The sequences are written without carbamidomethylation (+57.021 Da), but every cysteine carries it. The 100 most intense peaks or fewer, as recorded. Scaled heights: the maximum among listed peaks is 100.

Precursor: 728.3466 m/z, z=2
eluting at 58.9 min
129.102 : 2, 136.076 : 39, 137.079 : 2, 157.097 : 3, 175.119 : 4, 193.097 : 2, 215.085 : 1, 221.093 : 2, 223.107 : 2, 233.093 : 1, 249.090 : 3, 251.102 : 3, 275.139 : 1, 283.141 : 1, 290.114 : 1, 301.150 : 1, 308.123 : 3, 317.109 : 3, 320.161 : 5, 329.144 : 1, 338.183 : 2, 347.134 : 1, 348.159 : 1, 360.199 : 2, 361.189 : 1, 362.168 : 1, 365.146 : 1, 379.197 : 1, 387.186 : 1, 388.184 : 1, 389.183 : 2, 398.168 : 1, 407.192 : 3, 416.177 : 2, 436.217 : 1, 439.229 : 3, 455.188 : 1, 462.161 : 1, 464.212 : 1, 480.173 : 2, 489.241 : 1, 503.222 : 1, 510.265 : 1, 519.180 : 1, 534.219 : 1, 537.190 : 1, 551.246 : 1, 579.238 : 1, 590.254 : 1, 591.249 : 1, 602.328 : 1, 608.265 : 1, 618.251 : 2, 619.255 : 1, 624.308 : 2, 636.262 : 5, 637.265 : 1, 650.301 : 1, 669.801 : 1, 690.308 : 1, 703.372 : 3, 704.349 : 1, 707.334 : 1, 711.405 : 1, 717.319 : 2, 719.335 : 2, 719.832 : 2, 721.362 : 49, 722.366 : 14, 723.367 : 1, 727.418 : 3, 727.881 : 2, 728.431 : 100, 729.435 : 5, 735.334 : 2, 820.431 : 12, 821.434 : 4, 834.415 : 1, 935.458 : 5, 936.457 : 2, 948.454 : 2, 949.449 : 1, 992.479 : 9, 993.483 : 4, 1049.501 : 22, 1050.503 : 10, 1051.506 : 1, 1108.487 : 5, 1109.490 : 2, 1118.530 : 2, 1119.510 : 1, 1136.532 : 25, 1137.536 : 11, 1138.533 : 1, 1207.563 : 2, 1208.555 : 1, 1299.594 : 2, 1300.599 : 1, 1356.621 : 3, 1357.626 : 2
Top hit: VGYSGGDVPNATYR 0.99
Mods: none
Share of listed intensity explained: 64%
Bonds covered: 13 of 13
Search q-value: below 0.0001
Observed mass: 1454.679 Da
Stretches of unproven order: none
Peak identities: 129.102 = a2+, 136.076 = immonium Y, 137.079 = immonium Y 13C, 157.097 = b2+, 175.119 = y1+, 193.097 = internal GY-CO, 221.093 = internal GY, 223.107 = internal YS-CO, 233.093 = internal YS-H2O, 251.102 = internal YS, 283.141 = internal PNA, 290.114 = internal GYS-H2O, 308.123 = internal GYS, 317.109 = internal SGGD, 320.161 = b3+, 329.144 = internal GGDV, 338.183 = y2+, 365.146 = internal GYSG, 379.197 = a4+, 389.183 = b4-H2O+, 407.192 = b4+, 436.217 = a5+, 439.229 = y3+, 464.212 = b5+, 503.222 = b6-H2O+, 510.265 = y4+, 608.265 = a7+, 618.251 = b7-H2O+, 619.255 = b7-H2O+ 13C, 624.308 = y5+, 636.262 = b7+, 637.265 = b7+ 13C, 650.301 = y12++, 669.801 = y13-H2O++, 707.334 = a8+, 717.319 = b8-H2O+, 719.335 = precursor-H2O++, 719.832 = precursor-H2O++ 13C, 721.362 = y6+, 722.366 = y6+ 13C, 723.367 = y6+ 13C2, 735.334 = b8+, 820.431 = y7+, 821.434 = y7+ 13C, 935.458 = y8+, 936.457 = y8+ 13C, 992.479 = y9+, 993.483 = y9+ 13C, 1049.501 = y10+, 1050.503 = y10+ 13C, 1051.506 = y10+ 13C2, 1119.510 = y11-NH3+, 1136.532 = y11+, 1137.536 = y11+ 13C, 1138.533 = y11+ 13C2, 1299.594 = y12+, 1300.599 = y12+ 13C, 1356.621 = y13+, 1357.626 = y13+ 13C
Probable co-eluting peptide: M[+15.9949]TVCNMTIEGGAR/2 at m/z 728.32, with 249.090 = b2+, 348.159 = b3+, 360.199 = y4+, 489.241 = y5+, 602.328 = y6+, 703.372 = y7+, 834.415 = y8+, 948.454 = y9+, 1108.487 = y10+, 1207.563 = y11+

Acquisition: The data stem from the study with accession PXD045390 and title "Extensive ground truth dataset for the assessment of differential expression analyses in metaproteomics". Digestion was done with trypsin. The spectra come from Orbitrap Exploris 480, and fragmentation was by HCD.